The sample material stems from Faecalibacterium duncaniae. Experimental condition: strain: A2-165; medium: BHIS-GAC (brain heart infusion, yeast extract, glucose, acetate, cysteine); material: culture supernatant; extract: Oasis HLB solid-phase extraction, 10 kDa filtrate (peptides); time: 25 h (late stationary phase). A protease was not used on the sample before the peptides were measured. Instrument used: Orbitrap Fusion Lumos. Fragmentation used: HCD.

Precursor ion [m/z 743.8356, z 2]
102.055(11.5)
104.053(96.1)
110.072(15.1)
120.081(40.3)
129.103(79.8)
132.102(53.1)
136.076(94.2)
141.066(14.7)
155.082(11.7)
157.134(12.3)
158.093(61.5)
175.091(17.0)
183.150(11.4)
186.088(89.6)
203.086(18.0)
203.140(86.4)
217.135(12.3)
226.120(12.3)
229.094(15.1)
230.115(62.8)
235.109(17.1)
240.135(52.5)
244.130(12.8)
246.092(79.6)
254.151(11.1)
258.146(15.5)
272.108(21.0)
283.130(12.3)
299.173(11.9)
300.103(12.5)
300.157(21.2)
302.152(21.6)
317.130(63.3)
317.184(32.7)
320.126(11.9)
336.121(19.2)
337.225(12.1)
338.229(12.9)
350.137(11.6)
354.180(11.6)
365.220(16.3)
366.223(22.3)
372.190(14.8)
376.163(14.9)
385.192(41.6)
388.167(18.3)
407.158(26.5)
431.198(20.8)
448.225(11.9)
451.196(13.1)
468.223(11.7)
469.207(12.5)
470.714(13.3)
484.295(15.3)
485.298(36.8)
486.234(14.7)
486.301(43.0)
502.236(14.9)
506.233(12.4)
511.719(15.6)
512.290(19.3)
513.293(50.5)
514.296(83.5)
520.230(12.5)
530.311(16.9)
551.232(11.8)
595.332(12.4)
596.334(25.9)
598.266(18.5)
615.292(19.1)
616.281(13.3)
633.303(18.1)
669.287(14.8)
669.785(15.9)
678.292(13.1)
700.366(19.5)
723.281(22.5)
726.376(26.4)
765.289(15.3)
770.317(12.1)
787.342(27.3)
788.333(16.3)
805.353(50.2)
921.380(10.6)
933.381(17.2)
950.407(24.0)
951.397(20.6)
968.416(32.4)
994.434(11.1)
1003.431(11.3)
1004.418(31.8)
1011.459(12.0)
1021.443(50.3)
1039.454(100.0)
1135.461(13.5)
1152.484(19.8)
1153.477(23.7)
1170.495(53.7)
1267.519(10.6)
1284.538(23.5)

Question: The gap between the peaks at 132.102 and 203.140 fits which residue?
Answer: Observed difference: 71.038. Matching residue: alanine (A). Residue mass: 71.037.

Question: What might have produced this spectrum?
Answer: EKNNFGDYAMNAL
How sure: very high
Runners-up: none

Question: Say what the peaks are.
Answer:
102.055	a1
104.053	imm(M)
120.081	imm(F)
132.102	y1
136.076	imm(Y)
158.093	internal NA-CO
175.091	internal AM-CO
186.088	internal NA
203.086	internal AM
203.140	y2
229.094	internal NN
235.109	internal YA
240.135	b2-H2O
246.092	internal MN
258.146	b2
299.173	y3-H2O
300.157	y3-NH3
317.130	internal AMN
317.184	y3
320.126	internal FGD
336.121	internal GDY
350.137	internal DYA
354.180	b3-H2O
372.190	b3
376.163	internal NNF
388.167	internal AMNA
407.158	internal GDYA
431.198	y4-NH3
448.225	y4
468.223	b4-H2O
469.207	b4-NH3
486.234	b4
502.236	y5-NH3
511.719	b9-NH3++
520.230	b9++
615.292	b5-H2O
616.281	b5-NH3
633.303	b5
669.287	b12-H2O++
669.785	b12-NH3++
678.292	b12++
787.342	b7-H2O
788.333	b7-NH3
805.353	b7
950.407	b8-H2O
951.397	b8-NH3
968.416	b8
1011.459	a9
1021.443	b9-H2O
1039.454	b9
1152.484	b10-H2O
1153.477	b10-NH3
1170.495	b10
1267.519	b11-NH3
1284.538	b11

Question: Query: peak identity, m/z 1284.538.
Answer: m/z 1284.538 is due to b11, that is, the first 11 residues (EKNNFGDYAMN), charge 1+.